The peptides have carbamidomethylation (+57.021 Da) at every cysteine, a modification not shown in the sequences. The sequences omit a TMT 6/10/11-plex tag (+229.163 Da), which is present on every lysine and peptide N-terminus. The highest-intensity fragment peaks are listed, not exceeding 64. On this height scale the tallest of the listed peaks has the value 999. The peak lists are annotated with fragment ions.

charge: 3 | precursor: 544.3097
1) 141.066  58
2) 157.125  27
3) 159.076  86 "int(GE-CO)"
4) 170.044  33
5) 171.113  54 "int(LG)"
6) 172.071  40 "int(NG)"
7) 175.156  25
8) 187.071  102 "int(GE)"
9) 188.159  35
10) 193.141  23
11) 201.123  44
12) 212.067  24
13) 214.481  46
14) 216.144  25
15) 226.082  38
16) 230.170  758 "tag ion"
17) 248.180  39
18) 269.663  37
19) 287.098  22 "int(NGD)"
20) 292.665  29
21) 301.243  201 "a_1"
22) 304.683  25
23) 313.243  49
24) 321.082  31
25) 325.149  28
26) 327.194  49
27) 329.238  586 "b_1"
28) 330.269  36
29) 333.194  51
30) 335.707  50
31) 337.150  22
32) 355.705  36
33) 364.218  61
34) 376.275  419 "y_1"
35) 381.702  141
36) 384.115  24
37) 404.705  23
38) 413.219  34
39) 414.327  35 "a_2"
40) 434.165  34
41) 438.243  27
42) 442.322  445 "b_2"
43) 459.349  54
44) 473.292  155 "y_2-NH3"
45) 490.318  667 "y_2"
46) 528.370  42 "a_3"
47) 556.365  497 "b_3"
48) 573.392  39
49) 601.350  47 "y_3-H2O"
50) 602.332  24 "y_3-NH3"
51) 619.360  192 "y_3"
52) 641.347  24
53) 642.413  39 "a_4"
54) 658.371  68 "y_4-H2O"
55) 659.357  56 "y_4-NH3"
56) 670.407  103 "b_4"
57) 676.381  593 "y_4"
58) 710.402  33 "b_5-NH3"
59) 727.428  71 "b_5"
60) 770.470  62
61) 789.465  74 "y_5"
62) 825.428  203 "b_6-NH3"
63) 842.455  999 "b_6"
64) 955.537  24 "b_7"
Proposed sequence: VLNNGDLGENK
Confidence in the match: 99%
Could also be: none
Formula: C64[13C]8H121N17[15N]2O23
Theoretical neutral mass: 1629.9092 Da
Error: -1.2 ppm
Backbone bonds with an ion: 10 of 10
Residues the ladder does not order: none

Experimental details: Proteins were subjected to digestion with trypsin.